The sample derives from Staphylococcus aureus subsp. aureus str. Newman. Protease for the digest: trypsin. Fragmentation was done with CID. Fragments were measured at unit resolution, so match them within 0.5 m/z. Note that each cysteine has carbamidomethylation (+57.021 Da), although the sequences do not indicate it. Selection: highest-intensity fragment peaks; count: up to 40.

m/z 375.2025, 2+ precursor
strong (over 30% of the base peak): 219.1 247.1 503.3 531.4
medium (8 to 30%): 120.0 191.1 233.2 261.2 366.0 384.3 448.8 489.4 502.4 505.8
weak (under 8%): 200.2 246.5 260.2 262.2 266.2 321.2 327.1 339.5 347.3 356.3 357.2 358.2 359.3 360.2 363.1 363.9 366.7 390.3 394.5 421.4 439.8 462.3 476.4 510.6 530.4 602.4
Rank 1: AFFGAAR(+10)
Certainty: probable
Close rivals: none found
Monoisotopic mass: 748.3896 Da
Explained intensity: 33%
Bond coverage: 2 of 6
Source protein: Transcription termination factor Rho (rho, A0A0H3KHZ8)
Position in protein: 308-314
Observed mass: 748.390 Da
Ions assigned:
m/z 120.0: imm. F
m/z 191.1: a(2)
m/z 219.1: b(2)
m/z 266.2: y(5)^2
m/z 384.3: y(4)
m/z 531.4: y(5)